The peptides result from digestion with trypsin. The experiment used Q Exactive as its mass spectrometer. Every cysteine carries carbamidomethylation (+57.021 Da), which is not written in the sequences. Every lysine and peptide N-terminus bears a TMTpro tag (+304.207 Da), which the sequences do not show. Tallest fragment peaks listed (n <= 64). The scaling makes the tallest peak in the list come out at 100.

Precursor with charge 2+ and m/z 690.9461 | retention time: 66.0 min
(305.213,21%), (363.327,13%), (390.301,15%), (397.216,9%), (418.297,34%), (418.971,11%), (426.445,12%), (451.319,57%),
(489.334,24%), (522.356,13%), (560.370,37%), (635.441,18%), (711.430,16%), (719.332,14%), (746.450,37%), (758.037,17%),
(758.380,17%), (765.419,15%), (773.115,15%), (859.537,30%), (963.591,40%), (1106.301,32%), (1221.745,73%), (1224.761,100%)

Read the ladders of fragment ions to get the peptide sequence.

Precursor: m/z 690.9461; charge: 2+; neutral mass: 1379.878 Da.

y ions: C-terminus first, starting mass water plus a proton (19.018):
y1 451.319: +432.301 = K(+304.21)
y2 522.356: +71.037 = A
y3 635.441: +113.085 = L/I
y 963.591: +328.150 = unidentified residues
Last y -> MH+ (whole peptide): 417.29 = L/I with the terminal +304.21

In the b series, reading runs from the N-terminus and begins at a proton (1.007):
b1 418.297: +417.290 = L/I with the terminal +304.21
b2 489.334: +71.037 = A
b3 560.370: +71.036 = A
b4 746.450: +186.080 = W
b5 859.537: +113.087 = L/I
End of the b ladder to MH+ - H2O: 503.34 = possibly A + K(+304.21) (order not shown)

Spectrum assigned to LAAWLAK (calc. 1379.879 Da). Note that the steps do not separate L from I.

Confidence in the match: confident
Fragment annotation: 451.319 y1 | 963.591 y6 | 746.450 b4 | 560.370 b3 | 418.297 b1 | 859.537 b5 | 489.334 b2 | 305.213 cleaved tag | 635.441 y3 | 390.301 a1 | 522.356 y2